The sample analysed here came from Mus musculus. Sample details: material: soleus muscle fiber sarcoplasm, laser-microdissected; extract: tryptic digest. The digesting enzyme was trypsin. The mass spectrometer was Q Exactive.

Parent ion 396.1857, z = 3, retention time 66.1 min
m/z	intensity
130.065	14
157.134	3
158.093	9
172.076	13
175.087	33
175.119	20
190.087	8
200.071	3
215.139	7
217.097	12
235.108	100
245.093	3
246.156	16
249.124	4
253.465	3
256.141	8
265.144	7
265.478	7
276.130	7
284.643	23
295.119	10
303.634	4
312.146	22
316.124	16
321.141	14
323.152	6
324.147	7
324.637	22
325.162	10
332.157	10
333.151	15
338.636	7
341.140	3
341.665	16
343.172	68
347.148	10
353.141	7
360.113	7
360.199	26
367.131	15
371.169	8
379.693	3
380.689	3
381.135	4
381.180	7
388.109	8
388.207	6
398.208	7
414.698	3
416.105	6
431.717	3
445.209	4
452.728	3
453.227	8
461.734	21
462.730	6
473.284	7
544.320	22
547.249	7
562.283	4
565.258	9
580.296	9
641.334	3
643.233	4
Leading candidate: DFELNALNAR and an aluminium ion in place of three protons (+23.958 Da), position not fixed by the fragments, 0.90
Ion assignments: y1-NH3 = 158.093, y1 = 175.119, a2 = 235.108, b2-H2O = 245.093, y2 = 246.156, y3-NH3 = 343.172, y3 = 360.199, int E[+23.9581]LN = 381.135, a3 = 388.109, b3 = 416.105, y8^2+ = 462.730, y4 = 473.284, y5 = 544.320, y6-NH3 = 641.334, b5 = 643.233